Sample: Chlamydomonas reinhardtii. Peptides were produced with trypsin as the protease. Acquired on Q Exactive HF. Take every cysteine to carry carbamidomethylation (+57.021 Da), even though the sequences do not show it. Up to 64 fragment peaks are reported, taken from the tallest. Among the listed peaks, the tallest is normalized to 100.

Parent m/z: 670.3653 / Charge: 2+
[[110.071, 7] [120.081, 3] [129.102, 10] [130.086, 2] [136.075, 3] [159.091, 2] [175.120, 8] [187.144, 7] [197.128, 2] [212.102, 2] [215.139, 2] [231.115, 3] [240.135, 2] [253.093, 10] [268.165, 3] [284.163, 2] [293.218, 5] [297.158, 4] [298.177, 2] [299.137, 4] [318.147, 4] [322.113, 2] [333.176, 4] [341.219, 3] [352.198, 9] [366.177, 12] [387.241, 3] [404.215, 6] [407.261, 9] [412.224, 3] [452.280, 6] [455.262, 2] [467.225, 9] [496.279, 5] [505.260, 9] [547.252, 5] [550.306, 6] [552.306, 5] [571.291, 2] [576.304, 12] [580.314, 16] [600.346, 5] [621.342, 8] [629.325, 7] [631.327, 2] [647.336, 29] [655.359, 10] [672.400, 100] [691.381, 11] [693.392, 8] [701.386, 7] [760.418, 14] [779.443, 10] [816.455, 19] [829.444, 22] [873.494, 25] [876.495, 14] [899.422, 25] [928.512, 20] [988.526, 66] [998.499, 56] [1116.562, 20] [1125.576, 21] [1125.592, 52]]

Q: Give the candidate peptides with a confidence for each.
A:
1) TLHDLLAATAEGK (99%)

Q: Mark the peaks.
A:
988.526  y10
1125.592  y11
647.336  y7
873.494  y9
580.314  b5
760.418  y8
366.177  int. LHD
576.304  y6
129.102  y1-H2O
352.198  b3
467.225  b4
505.260  y5
693.392  b6
629.325  y7-H2O
110.071  imm H
187.144  a2
404.215  y4
333.176  y3
130.086  y1-NH3
215.139  b2
197.128  b2-H2O

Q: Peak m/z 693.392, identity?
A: m/z 693.392 is identified as b6, representing the first 6 residues (TLHDLL), charge 1+.

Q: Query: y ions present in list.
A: y3, y4, y5, y6, y7, y8, y9, y10 and y11.

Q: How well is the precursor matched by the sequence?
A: The theoretical value, m/z 670.3644, yields a relative error of +1.3 ppm.